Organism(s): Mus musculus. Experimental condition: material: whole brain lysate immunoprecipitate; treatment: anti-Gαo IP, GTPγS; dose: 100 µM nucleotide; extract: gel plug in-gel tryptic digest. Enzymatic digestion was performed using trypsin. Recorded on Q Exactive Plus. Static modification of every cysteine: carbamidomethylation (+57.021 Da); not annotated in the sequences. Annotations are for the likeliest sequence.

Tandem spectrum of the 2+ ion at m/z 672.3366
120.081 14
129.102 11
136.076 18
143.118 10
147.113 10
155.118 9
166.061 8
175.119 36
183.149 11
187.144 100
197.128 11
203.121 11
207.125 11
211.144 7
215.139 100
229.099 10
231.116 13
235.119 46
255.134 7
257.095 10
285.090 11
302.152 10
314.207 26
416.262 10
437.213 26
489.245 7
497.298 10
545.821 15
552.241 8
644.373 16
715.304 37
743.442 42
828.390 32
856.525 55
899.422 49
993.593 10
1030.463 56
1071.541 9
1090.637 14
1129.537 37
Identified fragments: 175.12 [y1]; 437.21 [y3]; 552.24 [y4]; 715.30 [y5]; 828.39 [y6]; 899.42 [y7]; 1030.46 [y8]; 1129.54 [y9]; 215.14 [b2]; 314.21 [b3]; 197.13 [b2-H2O]; 187.14 [a2]; 203.12 [internal VM-CO]; 231.12 [internal VM]; 302.15 [internal VMA]; 120.08 [imm. F]; 136.08 [imm. Y]
Possible identities:
#1 TLVMAIYDFDR, 99%
Elemental formula: C61H94N14O18S
Backbone bonds with an ion: 8 of 10
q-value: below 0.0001
Precursor neutral mass: 1342.659 Da